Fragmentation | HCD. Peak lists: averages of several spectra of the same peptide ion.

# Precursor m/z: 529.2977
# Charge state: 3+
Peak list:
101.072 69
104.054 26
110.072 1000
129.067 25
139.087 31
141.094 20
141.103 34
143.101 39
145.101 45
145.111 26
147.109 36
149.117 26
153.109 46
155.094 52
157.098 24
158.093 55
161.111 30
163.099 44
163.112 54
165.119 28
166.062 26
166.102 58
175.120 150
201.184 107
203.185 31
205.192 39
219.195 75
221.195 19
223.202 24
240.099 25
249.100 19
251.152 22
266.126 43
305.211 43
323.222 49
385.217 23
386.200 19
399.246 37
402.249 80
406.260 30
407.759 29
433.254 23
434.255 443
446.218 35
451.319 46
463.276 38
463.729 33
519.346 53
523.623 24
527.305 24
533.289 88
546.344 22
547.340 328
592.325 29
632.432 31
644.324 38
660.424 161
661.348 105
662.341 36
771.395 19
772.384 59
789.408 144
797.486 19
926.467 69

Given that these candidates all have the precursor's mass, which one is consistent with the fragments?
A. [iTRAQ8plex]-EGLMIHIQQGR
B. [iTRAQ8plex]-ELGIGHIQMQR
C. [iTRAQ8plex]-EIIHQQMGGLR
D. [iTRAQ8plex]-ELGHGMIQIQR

Option C.

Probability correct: 0.99
Labelled peaks: Imm-Q = 101.072, Imm-M = 104.054, Imm-H = 110.072, y1-NH3 = 158.093, y1 = 175.120, internal IH = 251.152, internal HQ = 266.126, tag ion = 305.211, y4-NH3 = 385.217, b4++ = 399.246, y4 = 402.249, a1 = 406.260, b1 = 434.255, b5++ = 463.276, a2 = 519.346, prec-NH3+++ = 523.623, b6++ = 527.305, y5 = 533.289, b2 = 547.340, a3 = 632.432, y6-NH3 = 644.324, b3 = 660.424, y6 = 661.348, y6 M+1 = 662.341, y7-NH3 = 772.384, y7 = 789.408, b4 = 797.486, y8 = 926.467